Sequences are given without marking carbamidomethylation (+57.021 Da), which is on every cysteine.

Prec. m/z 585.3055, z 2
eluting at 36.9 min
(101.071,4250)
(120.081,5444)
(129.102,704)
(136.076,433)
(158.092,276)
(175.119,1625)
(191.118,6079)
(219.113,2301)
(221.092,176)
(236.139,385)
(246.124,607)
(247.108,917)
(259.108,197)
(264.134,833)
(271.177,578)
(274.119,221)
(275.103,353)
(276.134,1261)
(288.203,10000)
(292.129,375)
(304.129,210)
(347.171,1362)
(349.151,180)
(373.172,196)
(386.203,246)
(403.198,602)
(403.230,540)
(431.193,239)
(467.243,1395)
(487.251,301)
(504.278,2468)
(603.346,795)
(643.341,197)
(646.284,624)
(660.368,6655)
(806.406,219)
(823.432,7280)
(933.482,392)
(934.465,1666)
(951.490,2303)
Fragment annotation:
- y2, 288.203
- y7, 823.432
- y6, 660.368
- a2, 191.118
- immonium F, 120.081
- immonium Q, 101.071
- y4, 504.278
- y8, 951.490
- b2, 219.113
- y8-NH3, 934.465
- y1, 175.119
- y8-H2O++, 467.243
- b3, 347.171
- FQ internal, 276.134
- QY-CO internal, 264.134
- y5, 603.346
- y2-NH3, 271.177
- y3, 403.230
- immonium Y, 136.076
- y8-H2O, 933.482
- QY internal, 292.129
- y4-NH3, 487.251
- y1-NH3, 158.092
- y3-NH3, 386.203
- y7-NH3, 806.406
- y6-NH3, 643.341
- GVTD internal, 373.172
- QYG internal, 349.151
- YG internal, 221.092
Peptide matches:
1. AFQYGVTDLR - 0.99
Calculated monoisotopic mass: 1168.5877 Da
Mass error: +7.5 ppm
Explained intensity: 92%
Measured neutral mass: 1168.596 Da
Stretches of unproven order: A1-F2

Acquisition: Sampled organism(s): Homo sapiens. Recorded for this sample: clinical group: histologically normal; time: adult; material: heart; extract: basic reversed-phase peptide fractionation; method: basic reversed-phase fractionation, LTQ Orbitrap Velos; fraction: 09. Ion dissociation was performed by HCD.